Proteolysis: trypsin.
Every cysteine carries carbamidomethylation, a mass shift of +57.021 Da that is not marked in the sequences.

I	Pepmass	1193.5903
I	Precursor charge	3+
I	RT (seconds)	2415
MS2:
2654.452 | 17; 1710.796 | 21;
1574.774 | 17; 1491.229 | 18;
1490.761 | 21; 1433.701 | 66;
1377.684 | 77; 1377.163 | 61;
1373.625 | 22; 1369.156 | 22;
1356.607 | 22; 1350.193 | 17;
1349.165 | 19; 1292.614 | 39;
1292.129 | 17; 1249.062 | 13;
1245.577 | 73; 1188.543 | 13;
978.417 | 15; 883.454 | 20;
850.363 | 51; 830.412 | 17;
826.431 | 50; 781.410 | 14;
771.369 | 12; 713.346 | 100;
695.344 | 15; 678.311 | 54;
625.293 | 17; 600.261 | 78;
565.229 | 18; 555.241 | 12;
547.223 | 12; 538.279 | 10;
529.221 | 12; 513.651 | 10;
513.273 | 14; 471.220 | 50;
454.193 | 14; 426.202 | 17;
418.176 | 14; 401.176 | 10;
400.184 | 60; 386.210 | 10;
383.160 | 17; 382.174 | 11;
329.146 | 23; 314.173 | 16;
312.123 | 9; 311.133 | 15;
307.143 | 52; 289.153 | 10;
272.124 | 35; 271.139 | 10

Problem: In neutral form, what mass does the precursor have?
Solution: M = (m/z − 1.00728) × 3 = 3577.749 Da.

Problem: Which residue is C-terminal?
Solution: Lysine, K.

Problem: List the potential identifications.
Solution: AEAQAEILGLAQQVANNFHSIQGPIQGDLEECK (99%)

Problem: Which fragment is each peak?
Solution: [(713.346, "b7"), (600.261, "b6"), (1245.577, "y11"), (1433.701, "y26++"), (1377.163, "y25++"), (400.184, "b4"), (678.311, "y5"), (307.143, "y2"), (850.363, "y7"), (471.220, "b5"), (826.431, "b8"), (272.124, "b3"), (329.146, "int EAQ"), (1356.607, "y12-NH3"), (1373.625, "y12"), (1710.796, "y15"), (883.454, "b9"), (565.229, "y4"), (383.160, "b4-NH3"), (1292.129, "y23++"), (314.173, "int AEI"), (311.133, "int EAQ-H2O"), (978.417, "y8"), (695.344, "b7-H2O"), (454.193, "b5-NH3"), (418.176, "y3-H2O"), (1188.543, "y10"), (547.223, "y4-H2O"), (382.174, "b4-H2O"), (271.139, "int AQA")]

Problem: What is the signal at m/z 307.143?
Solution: m/z 307.143 is labelled y2, which refers to the last 2 residues (CK), charge 1+.